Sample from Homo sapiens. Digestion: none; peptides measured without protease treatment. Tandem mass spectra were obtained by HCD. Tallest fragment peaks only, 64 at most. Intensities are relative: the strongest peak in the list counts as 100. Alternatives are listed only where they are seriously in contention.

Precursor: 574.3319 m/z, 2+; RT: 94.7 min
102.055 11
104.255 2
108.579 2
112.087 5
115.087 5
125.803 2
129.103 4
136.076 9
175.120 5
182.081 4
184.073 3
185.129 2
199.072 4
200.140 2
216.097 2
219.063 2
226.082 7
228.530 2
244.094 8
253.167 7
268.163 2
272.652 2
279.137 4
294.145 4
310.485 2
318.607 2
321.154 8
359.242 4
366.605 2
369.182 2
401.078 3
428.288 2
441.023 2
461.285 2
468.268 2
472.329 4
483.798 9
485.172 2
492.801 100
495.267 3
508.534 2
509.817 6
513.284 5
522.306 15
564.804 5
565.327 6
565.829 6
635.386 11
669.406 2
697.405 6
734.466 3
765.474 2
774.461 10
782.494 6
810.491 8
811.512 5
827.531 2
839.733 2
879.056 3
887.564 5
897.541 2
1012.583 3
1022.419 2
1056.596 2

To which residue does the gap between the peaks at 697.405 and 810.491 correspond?
They sit 113.086 apart, and that matches leucine or isoleucine (L/I) (residue mass 113.084).

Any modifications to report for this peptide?
No, none.

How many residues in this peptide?
A total of 9 residues.

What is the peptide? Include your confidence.
ENLRIALRY
Match confidence: confident, 99%

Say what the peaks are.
{"y4": 522.306, "y5": 635.386, "a1": 102.055, "y6-NH3": 774.461, "b8 2+": 483.798, "immonium Y": 136.076, "y2-NH3": 321.154, "b2": 244.094, "b7": 810.491, "b2-H2O": 226.082, "precursor-NH3 2+": 565.829, "y8 2+": 509.817, "b6": 697.405, "a7": 782.494, "precursor-H2O 2+": 565.327, "immonium R-NH3": 112.087, "b4": 513.284, "y7-NH3": 887.564, "y1": 182.081, "b4-H2O": 495.267, "a6": 669.406, "a2": 216.097}

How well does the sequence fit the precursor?
The calculated m/z equals 574.3327; accordingly, the error equals -1.5 ppm.

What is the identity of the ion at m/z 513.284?
The peak at m/z 513.284 belongs to b4, i.e. the first 4 residues (ENLR), charge 1+.